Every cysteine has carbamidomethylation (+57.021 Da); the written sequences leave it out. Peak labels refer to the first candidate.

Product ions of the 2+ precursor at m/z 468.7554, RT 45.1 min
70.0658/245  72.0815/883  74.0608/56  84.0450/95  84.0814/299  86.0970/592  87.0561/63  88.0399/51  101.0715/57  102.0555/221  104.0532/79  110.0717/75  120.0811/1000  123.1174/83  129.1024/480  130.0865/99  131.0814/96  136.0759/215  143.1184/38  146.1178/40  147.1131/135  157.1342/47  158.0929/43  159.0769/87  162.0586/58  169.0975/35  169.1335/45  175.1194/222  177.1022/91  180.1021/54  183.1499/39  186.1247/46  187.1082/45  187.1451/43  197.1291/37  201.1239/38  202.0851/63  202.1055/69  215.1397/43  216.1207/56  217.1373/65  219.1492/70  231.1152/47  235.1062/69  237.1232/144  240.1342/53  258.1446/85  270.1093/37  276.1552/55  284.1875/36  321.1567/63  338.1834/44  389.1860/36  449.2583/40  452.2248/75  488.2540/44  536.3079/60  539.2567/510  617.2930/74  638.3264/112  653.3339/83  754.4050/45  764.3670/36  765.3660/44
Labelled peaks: 84.0450 [immonium E-H2O]; 84.0814 [immonium K-NH3]; 86.0970 [immonium L/I]; 102.0555 [immonium E]; 120.0811 [immonium F]; 129.1024 [y1-H2O]; 130.0865 [y1-NH3]; 131.0814 [a2]; 147.1131 [y1]; 159.0769 [b2]; 258.1446 [y2-H2O]; 270.1093 [b3-H2O]; 276.1552 [y2]; 536.3079 [y4]
Shortlist:
- ASEIFLEK [fairly high]
Formula: C43H69N9O14; Monoisotopic mass: 935.4964 Da; Precursor error: -0.2 ppm; Bonds covered: 4 of 7; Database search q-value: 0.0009; Organism: Ectocarpus siliculosus; Neutral mass: 935.496 Da
Probable co-eluting peptide: KEMVEFVSNYR, 3+, precursor 467.90. Ions: 175.1194 [y1]; 338.1834 [y2]; 389.1860 [b3]; 452.2248 [y3]; 488.2540 [b4]; 539.2567 [y4]; 617.2930 [b5]; 638.3264 [y5]; 764.3670 [b6]

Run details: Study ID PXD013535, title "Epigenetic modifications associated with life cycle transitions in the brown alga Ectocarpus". Source organism: Ectocarpus siliculosus. Enzyme used for proteolysis: trypsin. Fragmentation: HCD; instrument: Q Exactive HF-X.